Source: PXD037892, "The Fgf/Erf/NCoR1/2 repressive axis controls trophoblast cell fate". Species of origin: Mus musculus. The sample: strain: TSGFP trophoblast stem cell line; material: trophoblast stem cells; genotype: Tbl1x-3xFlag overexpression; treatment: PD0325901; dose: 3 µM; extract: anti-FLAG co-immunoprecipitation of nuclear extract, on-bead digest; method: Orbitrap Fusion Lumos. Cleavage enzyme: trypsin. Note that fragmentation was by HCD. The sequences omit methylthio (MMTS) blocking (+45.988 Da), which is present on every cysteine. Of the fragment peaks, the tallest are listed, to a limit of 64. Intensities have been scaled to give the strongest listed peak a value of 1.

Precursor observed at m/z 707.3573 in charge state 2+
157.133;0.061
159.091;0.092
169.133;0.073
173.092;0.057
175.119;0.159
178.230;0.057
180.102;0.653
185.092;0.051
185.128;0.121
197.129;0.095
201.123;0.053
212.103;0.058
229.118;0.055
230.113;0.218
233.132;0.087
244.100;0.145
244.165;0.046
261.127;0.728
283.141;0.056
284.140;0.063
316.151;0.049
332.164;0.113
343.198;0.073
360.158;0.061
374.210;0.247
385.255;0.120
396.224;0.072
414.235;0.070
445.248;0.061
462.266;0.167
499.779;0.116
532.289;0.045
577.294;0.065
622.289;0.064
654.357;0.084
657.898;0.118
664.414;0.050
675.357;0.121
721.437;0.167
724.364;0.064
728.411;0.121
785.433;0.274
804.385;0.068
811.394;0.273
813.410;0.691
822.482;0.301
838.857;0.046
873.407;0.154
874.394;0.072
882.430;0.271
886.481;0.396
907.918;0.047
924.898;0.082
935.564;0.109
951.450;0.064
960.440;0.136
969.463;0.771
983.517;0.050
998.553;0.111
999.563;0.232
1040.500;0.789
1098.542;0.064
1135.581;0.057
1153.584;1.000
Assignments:
- 1153.584: y11
- 1040.500: y10
- 969.463: y9
- 261.127: b2
- 811.394: y7
- 882.430: y8
- 374.210: b3
- 230.113: internal ASA
- 462.266: y4
- 175.119: y1
- 185.128: internal LA
- 675.357: precursor-CH4SO^2+
- 332.164: internal M[Oxidation]LA
- 197.129: b2-CH4SO
- 233.132: a2
- 343.198: internal LASA
- 577.294: y5
- 724.364: y6
- 951.450: y9-H2O
- 157.133: internal LA-CO
- 445.248: b4
- 212.103: internal ASA-H2O
- 1135.581: y11-H2O
- 201.123: internal TV
Proposed sequence: LM[Oxidation]LASASFDSTVR - possible, 50% / IM[Oxidation]LASASFDSTVR - possible, 50%
Observed mass: 1412.700 Da